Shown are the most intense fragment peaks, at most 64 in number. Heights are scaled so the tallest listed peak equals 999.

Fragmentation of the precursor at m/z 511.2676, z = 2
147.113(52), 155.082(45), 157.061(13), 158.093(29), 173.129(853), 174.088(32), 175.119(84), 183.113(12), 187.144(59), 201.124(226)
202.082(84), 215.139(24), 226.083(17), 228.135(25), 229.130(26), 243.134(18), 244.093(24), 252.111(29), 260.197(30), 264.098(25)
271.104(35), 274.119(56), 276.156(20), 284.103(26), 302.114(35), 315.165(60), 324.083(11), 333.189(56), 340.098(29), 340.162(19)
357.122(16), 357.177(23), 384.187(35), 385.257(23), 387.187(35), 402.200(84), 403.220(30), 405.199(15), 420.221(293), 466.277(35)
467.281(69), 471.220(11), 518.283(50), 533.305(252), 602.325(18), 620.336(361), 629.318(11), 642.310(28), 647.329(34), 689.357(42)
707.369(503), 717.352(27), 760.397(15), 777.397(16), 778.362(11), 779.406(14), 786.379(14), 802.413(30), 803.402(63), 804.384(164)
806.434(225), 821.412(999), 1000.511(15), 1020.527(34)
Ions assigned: y8 (821.412) | a2 (173.129) | y7 (707.369) | y6 (620.336) | y4 (420.221) | y5 (533.305) | b2 (201.124) | y8-NH3 (804.384) | int(NS) (202.082) | y1 (175.119) | b4 (402.200) | y8-H2O (803.402) | b3 (315.165) | y3 (333.189) | b4-H2O (384.187) | int(NS-CO) (174.088) | y1-NH3 (158.093) | y2-NH3 (229.130) | int(LN) (228.135) | b2-H2O (183.113) | b5-H2O (471.220)
Proposed peptides:
1) SLNSSISSAR | 99%
Modifications: none; Calculated mass: 1020.5200 Da; Precursor error: +0.6 ppm; Matched intensity: 75%; Source protein: Microtubule-associated protein 2 (Map2, P20357); Location: 1569-1578; Protein's organism: Mus musculus; Observed mass: 1020.521 Da; Peptide ends: one end was not made by the enzyme; Stretches of unproven order: S1-L2, S8-A9

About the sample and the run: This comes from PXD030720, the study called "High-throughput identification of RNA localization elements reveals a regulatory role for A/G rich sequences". Source species: Mus musculus. Conditions of this sample: material: RNA pull-down eluate from differentiated neuronal cell lysate; extract: desthiobiotinylated RNA affinity purification. The protein sample was treated with trypsin for digestion. For these measurements the instrument was Q Exactive HF. Note that fragments of known charge are reported as if singly charged.